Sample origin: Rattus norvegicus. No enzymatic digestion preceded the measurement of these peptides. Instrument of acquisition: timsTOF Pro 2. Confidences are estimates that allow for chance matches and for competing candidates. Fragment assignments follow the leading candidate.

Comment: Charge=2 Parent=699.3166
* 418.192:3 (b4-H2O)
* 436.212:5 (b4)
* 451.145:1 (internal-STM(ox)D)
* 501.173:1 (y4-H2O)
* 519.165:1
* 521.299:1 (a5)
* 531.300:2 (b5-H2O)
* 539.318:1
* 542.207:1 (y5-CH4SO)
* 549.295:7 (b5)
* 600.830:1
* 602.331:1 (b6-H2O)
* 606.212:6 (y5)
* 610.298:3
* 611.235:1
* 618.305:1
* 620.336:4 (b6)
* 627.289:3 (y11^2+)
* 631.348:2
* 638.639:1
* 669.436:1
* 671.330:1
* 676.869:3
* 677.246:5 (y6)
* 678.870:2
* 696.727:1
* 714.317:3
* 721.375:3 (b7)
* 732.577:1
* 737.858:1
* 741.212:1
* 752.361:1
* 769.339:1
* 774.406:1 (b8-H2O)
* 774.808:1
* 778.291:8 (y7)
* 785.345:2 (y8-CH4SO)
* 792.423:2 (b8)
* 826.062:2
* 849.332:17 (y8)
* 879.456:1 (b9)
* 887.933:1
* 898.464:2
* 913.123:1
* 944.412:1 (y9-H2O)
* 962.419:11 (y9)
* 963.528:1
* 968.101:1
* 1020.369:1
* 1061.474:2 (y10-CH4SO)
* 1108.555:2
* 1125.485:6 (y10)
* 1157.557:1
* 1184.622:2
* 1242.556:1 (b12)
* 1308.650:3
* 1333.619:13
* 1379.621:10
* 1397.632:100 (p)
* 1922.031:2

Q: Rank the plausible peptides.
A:
1. GSKYLATASTM(ox)DH, 0.99

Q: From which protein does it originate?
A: Myelin basic protein (Mbp, P02688), residues 12 to 24.

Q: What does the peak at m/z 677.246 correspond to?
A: m/z 677.246 corresponds to y6, i.e. the last 6 residues (ASTMDH), charge 1+.

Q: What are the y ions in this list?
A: y5, y6, y7, y8, y9, y10 and y11.